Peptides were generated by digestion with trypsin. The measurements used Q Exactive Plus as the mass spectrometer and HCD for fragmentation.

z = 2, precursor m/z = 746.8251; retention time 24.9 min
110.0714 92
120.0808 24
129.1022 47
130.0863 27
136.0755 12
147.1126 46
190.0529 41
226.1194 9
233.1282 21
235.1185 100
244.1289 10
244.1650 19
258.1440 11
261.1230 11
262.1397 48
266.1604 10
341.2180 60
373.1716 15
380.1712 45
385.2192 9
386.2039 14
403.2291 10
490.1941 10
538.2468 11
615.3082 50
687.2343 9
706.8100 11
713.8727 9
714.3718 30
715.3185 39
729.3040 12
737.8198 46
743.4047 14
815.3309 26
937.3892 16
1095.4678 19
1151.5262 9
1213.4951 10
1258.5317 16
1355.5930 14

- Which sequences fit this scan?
  HPYNNNTNFEDK [confident, 99%]

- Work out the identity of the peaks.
  147.1126 = y1 +K, 262.1397 = y2 +D, 538.2468 = y4 +FE, 1095.4678 = y9, 1258.5317 = y10 +Y, 1355.5930 = y11 +P, 235.1185 = b2 +HP, 129.1022 = y1-H2O, 130.0863 = y1-NH3, 244.1289 = y2-H2O, 373.1716 = y3-H2O, 380.1712 = b3-H2O, 937.3892 = b8-H2O, 1213.4951 = b10-H2O, 737.8198 = precursor-H2O++, 233.1282 = int PY-CO, 261.1230 = int PY, 110.0714 = Imm-H, 120.0808 = Imm-F, 136.0755 = Imm-Y

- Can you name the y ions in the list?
  y1, y2, y4, y9, y10 and y11.

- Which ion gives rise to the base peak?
  m/z 235.1185 is identified as b2, representing the first 2 residues (HP), charge 1+.